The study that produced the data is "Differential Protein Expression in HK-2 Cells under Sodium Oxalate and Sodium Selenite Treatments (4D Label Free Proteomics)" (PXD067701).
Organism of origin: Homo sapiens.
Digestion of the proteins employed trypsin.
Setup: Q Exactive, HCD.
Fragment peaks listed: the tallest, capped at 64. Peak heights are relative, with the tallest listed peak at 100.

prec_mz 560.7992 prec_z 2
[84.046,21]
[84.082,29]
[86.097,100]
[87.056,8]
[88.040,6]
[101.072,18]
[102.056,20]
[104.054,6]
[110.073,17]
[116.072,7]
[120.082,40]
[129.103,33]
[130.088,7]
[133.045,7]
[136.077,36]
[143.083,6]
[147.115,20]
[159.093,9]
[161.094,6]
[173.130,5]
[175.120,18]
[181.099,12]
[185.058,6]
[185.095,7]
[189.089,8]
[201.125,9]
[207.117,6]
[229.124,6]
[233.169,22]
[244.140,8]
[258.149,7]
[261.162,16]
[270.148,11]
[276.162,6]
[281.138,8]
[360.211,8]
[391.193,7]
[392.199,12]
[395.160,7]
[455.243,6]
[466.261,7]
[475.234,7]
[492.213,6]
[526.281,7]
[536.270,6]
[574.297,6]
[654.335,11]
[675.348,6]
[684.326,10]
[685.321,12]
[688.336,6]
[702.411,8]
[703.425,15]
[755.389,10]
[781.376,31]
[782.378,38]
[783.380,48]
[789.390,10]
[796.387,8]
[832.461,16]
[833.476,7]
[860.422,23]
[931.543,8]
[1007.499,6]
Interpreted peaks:
y1: 175.120
y4: 475.234
y5: 574.297
y6: 675.348
y7: 789.390
y8: 860.422
y9: 1007.499
b2: 261.162
a2: 233.169
Imm-L/I: 86.097
Imm-N: 87.056
Imm-D: 88.040
Imm-F: 120.082
Sequence: IFANTVDNAR
Probability: 0.95
Other candidates: -
Molecular formula: C48H77N15O16 | Calculated monoisotopic mass: 1119.5673 Da | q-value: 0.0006 | Species: Homo sapiens | Observed mass: 1119.584 Da | Cleavage: one end was not made by the enzyme | Order not shown by the fragments: D7-A9